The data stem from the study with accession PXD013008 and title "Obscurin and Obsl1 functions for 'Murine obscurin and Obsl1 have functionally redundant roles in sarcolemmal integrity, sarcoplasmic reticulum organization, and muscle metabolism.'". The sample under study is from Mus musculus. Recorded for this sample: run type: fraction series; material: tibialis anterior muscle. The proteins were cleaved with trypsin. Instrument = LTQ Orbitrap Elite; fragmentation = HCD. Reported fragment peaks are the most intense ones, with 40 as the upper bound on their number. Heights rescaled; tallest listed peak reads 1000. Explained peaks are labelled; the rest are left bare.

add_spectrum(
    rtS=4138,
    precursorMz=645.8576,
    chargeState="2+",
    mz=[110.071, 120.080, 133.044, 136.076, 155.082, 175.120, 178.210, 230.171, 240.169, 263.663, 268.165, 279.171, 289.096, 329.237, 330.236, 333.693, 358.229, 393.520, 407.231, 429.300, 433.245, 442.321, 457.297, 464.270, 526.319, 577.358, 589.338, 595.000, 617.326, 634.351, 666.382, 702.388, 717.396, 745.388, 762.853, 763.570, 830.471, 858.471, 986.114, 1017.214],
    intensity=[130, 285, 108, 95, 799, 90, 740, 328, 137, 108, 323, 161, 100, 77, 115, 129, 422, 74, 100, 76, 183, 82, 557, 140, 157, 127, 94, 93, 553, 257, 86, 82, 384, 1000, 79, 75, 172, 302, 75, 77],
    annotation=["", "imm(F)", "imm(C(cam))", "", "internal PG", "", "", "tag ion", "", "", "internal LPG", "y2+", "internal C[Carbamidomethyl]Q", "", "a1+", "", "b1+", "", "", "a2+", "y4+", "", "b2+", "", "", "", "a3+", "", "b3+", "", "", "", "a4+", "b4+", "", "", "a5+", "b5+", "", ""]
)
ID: [TMT6plex]-QVC[Carbamidomethyl]QLPGLF
Assignment confidence: near certain
Could also be: none close
Cleavages seen: 6 of 8
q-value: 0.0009
Specificity: one end was not made by the enzyme